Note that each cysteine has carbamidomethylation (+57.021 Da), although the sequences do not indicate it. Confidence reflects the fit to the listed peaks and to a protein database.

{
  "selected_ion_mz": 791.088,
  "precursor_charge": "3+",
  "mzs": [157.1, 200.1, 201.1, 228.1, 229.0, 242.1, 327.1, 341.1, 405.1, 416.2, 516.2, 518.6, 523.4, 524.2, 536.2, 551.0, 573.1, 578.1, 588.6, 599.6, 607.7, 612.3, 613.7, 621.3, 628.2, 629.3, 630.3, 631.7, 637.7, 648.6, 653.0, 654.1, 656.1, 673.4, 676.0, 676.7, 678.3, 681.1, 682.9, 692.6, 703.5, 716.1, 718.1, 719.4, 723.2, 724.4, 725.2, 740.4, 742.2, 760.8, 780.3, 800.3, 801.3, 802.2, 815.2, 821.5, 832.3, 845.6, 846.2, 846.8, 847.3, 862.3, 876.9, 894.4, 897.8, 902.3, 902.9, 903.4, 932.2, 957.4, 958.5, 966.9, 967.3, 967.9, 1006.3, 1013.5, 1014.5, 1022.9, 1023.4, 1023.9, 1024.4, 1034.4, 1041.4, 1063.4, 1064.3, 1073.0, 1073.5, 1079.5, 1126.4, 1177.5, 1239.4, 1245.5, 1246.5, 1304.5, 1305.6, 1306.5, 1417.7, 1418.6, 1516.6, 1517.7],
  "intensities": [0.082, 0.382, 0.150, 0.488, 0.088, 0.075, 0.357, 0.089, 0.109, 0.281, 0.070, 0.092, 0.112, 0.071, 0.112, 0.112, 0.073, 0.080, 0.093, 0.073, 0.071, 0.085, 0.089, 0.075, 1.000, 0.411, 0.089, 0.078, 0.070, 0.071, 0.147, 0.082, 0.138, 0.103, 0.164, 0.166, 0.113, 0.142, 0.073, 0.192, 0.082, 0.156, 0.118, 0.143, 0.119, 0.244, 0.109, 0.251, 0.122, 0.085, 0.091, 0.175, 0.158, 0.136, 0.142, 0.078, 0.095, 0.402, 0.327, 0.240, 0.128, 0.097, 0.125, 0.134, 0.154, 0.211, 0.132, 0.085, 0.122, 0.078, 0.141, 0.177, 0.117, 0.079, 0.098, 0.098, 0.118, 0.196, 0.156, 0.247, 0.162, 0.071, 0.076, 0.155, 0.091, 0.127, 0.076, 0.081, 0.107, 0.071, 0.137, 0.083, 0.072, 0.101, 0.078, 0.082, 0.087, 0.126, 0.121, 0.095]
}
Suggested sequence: NLVLQISGHQRPLDGDPDLQR
Confidence: 0.99
Chemical formula: C101H167N33O33
Calculated monoisotopic mass: 2370.2404 Da
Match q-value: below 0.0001
Protein's organism: Trichodesmium erythraeum
Neutral mass: 2370.242 Da
Residues the ladder does not order: N1-L2, L4-Q5, S7-G8, H9-D14, P17-D18, L19-R21
Identified fragments:
200.1 → a2
228.1 → b2
327.1 → b3
416.2 → y3
516.2 → y13+++
628.2 → y5
629.3 → y5 M+1
740.4 → a7
800.3 → y7
815.2 → b15++
845.6 → y15++
902.3 → y16++
957.4 → y17-H2O++
1022.9 → y18++
1073.0 → y19++
1073.5 → b10-NH3

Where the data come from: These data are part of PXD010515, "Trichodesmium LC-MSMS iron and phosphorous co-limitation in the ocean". Source species: Trichodesmium erythraeum IMS101. The sample: strain: IMS101. Proteins were subjected to digestion with trypsin. Instrument | Orbitrap Fusion. Fragment masses are of low resolution, good to about 0.5 m/z.